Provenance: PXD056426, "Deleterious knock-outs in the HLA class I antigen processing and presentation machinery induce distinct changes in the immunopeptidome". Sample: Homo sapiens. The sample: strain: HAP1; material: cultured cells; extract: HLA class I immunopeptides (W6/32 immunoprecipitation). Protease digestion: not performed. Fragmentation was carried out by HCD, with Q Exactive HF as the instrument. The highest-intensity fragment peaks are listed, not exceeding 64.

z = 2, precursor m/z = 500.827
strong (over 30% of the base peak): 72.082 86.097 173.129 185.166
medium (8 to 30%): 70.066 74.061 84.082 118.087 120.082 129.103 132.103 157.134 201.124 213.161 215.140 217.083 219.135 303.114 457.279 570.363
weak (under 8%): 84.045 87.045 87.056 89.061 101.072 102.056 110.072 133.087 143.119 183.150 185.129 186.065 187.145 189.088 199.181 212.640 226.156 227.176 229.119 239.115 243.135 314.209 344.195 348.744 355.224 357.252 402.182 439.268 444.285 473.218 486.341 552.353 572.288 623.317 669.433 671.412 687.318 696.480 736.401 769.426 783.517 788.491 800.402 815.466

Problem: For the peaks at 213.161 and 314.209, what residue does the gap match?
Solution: A gap of 101.048 fits threonine (T), residue mass 101.048.

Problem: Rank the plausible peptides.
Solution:
- VLTNKLLTV - very strong, 98%

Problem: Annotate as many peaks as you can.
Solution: 72.082 (imm. V); 74.061 (imm. T); 84.082 (imm. K-NH3); 86.097 (imm. L/I); 87.056 (imm. N); 118.087 (y1); 185.166 (a2); 187.145 (internal-LT-CO); 199.181 (internal-LL-CO); 201.124 (y2-H2O); 213.161 (b2); 215.140 (internal-LT); 219.135 (y2); 227.176 (internal-LL); 314.209 (b3); 344.195 (internal-TNK); 457.279 (internal-LTNK); 669.433 (b6); 788.491 (y7)

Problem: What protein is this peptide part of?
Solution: Phosphatidylinositol N-acetylglucosaminyltransferase subunit A (PIGA, P37287), residues 165 to 173.

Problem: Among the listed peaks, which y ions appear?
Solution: y1, y2 and y7.